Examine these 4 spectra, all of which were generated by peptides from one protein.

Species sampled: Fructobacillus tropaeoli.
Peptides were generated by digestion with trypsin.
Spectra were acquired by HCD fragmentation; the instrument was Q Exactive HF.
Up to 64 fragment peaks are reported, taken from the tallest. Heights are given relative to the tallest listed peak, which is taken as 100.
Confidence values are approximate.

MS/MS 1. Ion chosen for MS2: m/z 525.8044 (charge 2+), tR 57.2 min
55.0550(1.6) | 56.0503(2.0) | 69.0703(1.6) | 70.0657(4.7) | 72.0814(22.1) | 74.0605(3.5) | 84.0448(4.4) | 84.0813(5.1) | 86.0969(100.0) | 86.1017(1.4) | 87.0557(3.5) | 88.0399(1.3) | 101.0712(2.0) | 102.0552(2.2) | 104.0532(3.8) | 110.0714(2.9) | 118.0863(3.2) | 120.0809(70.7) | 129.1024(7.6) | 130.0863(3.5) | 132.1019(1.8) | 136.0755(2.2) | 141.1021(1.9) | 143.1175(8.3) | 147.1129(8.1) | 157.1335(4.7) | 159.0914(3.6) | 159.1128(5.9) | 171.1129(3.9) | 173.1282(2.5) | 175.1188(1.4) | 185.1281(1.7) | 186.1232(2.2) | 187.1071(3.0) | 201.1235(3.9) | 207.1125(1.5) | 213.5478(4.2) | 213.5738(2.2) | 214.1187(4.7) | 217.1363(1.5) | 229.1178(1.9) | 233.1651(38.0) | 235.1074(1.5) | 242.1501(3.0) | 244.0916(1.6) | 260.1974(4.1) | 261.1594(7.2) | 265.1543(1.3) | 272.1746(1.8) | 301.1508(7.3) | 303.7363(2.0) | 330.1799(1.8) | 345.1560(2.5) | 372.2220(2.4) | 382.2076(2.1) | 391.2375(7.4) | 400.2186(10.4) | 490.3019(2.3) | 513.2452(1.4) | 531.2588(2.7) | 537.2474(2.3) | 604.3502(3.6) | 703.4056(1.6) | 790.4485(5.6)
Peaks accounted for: y1 +K 147.1129, y2 +L 260.1974, y3 +M 391.2375, y4 +V 490.3019, y5 +N 604.3502, y7 +SV 790.4485, b2 +LF 261.1594, y1-18 129.1024, y1-17 130.0863, b3-18 330.1799, a2 233.1651, int SV-28 159.1128, int VN-28 186.1232, int SV 187.1071, int FS-28 207.1125, int VN 214.1187, int FS 235.1074, int SVN 301.1508, int NVM 345.1560, int SVNV 400.2186, Imm-V 72.0814, Imm-K-17 84.0813, Imm-L/I 86.0969, Imm-N 87.0557, Imm-M 104.0532, Imm-F 120.0809
Match: LFSVNVMLK (near certain)

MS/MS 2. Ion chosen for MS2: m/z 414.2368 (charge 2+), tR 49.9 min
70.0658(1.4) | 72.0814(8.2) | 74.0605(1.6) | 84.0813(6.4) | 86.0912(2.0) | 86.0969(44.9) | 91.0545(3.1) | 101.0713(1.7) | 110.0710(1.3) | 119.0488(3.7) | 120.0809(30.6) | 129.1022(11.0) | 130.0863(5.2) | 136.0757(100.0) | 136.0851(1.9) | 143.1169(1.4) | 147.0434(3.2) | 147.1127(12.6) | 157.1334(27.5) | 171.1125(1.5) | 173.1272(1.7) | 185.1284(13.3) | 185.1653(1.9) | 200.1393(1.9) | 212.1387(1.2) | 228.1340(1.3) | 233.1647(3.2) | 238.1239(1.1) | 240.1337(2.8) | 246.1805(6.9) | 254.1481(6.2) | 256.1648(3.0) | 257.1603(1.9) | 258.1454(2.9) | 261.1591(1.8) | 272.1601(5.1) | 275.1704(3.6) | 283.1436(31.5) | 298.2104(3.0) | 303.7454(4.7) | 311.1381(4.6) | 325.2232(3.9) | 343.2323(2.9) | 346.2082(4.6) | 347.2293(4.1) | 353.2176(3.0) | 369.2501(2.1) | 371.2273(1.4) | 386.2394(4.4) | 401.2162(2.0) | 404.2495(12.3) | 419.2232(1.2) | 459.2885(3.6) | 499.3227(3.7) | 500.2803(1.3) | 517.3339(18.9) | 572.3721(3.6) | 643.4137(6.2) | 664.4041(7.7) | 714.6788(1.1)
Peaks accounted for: y1 +K 147.1127, y2 +V 246.1805, y3 +T 347.2293, y4 +G 404.2495, y5 +L 517.3339, y6 +F 664.4041, b2 +YF 311.1381, y1-18 129.1022, y1-17 130.0863, y4-18 386.2394, y5-18 499.3227, a2 283.1436, int LG-28 143.1169, int LG 171.1125, int FL-28 233.1647, int GTV-18 240.1337, int LGT-18 254.1481, int GTV 258.1454, int FL 261.1591, int LGT 272.1601, int LGTV 371.2273, Imm-V 72.0814, Imm-T 74.0605, Imm-K-17 84.0813, Imm-L/I 86.0969, Imm-F 120.0809, Imm-Y 136.0757
Match: YFLGTVK (near certain)
Likely also present: ALALLAQK (2+), giving b2 185.1284, b3 256.1648, y2 275.1704, y3 346.2082, b4 369.2501, y4 459.2885, y5 572.3721, y6 643.4137

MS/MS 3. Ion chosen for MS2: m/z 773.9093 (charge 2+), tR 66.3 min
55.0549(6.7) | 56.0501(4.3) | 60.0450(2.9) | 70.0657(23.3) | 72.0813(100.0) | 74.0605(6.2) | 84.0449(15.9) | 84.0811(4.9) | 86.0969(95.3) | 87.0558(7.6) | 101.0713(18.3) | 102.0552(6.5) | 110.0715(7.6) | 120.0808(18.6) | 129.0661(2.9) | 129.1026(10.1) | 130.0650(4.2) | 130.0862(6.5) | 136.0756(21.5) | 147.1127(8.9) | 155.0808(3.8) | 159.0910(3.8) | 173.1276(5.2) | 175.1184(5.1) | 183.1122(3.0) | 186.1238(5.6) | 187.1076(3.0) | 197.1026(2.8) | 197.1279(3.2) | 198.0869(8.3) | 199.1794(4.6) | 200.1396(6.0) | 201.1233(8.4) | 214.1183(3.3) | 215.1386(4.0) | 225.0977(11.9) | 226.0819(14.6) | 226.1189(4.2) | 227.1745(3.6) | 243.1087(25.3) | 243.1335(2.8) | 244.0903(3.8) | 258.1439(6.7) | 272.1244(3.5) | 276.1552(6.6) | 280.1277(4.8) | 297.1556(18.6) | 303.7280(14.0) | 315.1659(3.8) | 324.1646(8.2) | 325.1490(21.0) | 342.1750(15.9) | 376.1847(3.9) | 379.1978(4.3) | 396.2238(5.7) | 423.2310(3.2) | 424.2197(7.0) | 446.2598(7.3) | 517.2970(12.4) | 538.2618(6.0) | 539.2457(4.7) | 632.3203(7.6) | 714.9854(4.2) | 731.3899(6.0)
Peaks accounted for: y1 +K 147.1127, y2 +E 276.1552, y4 +GI 446.2598, y5 +A 517.2970, y6 +D 632.3203, y7 +V 731.3899, b2 +QN 243.1087, b3 +V 342.1750, y1-18 129.1026, y1-17 130.0862, y2-18 258.1439, b2-18 225.0977, b2-17 226.0819, b3-18 324.1646, b3-17 325.1490, b4-18 423.2310, b4-17 424.2197, b5-18 538.2618, b5-17 539.2457, a1 101.0713, int AG 129.0661, int NV-28 186.1238, int NV 214.1183, int IE-28 215.1386, int IE 243.1335, int DAG 244.0903, int DFL 376.1847, Imm-V 72.0813, Imm-E-18 84.0449, Imm-K-17 84.0811, Imm-L/I 86.0969, Imm-N 87.0558, Imm-E 102.0552, Imm-F 120.0808
Match: QNVVDFLVDAGIEK (near certain)

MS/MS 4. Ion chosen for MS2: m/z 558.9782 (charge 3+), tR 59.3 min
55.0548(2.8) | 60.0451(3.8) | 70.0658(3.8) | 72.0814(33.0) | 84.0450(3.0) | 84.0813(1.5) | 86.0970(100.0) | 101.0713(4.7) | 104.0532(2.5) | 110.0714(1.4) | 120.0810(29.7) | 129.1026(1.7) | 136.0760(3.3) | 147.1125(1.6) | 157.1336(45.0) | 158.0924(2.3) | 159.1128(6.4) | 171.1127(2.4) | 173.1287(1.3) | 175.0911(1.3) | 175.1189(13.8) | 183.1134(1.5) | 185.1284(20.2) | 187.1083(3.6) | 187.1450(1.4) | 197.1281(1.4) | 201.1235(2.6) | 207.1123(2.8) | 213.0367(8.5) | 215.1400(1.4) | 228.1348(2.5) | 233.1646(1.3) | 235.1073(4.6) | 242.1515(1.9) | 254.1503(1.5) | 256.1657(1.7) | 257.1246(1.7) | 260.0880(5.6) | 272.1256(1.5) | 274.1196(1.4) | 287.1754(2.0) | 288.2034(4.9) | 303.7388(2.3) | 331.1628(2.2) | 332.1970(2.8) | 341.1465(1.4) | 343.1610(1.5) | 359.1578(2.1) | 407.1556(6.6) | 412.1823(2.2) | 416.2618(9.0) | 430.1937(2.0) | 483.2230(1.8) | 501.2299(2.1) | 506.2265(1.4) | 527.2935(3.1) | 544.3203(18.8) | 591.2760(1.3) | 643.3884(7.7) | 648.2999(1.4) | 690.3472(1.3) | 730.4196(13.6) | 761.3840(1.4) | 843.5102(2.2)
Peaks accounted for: y1 +R 175.1189, y2 +I 288.2034, y3 +Q 416.2618, y4 +Q 544.3203, y5 +V 643.3884, y6 +S 730.4196, y7 +L 843.5102, b2 +AL 185.1284, b3 +F 332.1970, b6 +SGD 591.2760, b7 +V 690.3472, b8 +A 761.3840, y1-17 158.0924, y4-17 527.2935, a2 157.1336, int SV-28 159.1128, int VA 171.1127, int LS-28 173.1287, int LS-18 183.1134, int SV 187.1083, int LS 201.1235, int FS-28 207.1123, int VQ 228.1348, int FS 235.1073, int QI 242.1515, int AAL 256.1657, int QQ 257.1246, int SGD 260.0880, int GDV 272.1256, int GDVA 343.1610, int SGDV 359.1578, int FSGD 407.1556, Imm-S 60.0451, Imm-V 72.0814, Imm-Q-17 84.0450, Imm-L/I 86.0970, Imm-Q 101.0713, Imm-F 120.0810
Match: ALFSGDVAALSVQQIR (near certain)

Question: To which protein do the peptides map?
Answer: Tyrosine--tRNA ligase (tyrS, A0A3F3HG44).

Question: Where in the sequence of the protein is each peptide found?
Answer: LFSVNVMLK (137-145), ALFSGDVAALSVQQIR (317-332), QNVVDFLVDAGIEK (348-361), YFLGTVK (409-415).

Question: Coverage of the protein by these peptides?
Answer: Coverage by residue: 46 of 415 (11%).